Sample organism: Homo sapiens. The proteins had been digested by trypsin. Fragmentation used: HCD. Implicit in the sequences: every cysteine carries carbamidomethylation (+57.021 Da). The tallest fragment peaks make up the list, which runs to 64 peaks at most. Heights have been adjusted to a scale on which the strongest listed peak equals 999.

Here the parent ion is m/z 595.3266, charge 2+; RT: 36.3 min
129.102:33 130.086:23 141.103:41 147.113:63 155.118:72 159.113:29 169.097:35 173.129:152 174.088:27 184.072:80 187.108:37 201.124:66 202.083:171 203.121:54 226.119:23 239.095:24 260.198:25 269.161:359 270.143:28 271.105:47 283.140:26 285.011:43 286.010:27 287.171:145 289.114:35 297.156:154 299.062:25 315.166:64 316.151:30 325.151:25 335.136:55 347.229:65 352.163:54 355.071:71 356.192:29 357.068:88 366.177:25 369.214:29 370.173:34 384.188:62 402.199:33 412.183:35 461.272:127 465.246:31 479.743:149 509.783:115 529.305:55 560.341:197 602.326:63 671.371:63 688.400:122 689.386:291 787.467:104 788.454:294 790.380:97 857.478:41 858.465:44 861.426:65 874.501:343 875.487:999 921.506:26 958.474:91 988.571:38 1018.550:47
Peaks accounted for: 147.113 is y1; 260.198 is y2; 347.229 is y3; 461.272 is y4; 560.341 is y5; 689.386 is y6; 788.454 is y7; 875.487 is y8; 988.571 is y9; 202.083 is b3; 315.166 is b4; 402.199 is b5; 129.102 is y1-H2O; 130.086 is y1-NH3; 671.371 is y6-H2O; 857.478 is y8-H2O; 858.465 is y8-NH3; 529.305 is y10-H2O^2; 184.072 is b3-H2O; 297.156 is b4-H2O; 384.188 is b5-H2O; 174.088 is a3; 287.171 is a4; 159.113 is internal SV-CO; 169.097 is internal SV-H2O; 173.129 is internal SI-CO; 187.108 is internal SV; 201.124 is internal SI; 316.151 is internal SVQ[+0.9840]
Proposed sequence: GGSISVQ[+0.9840]VNSIK (0.99)
Modifications: deamidation on Q7
Mass error: +3.0 ppm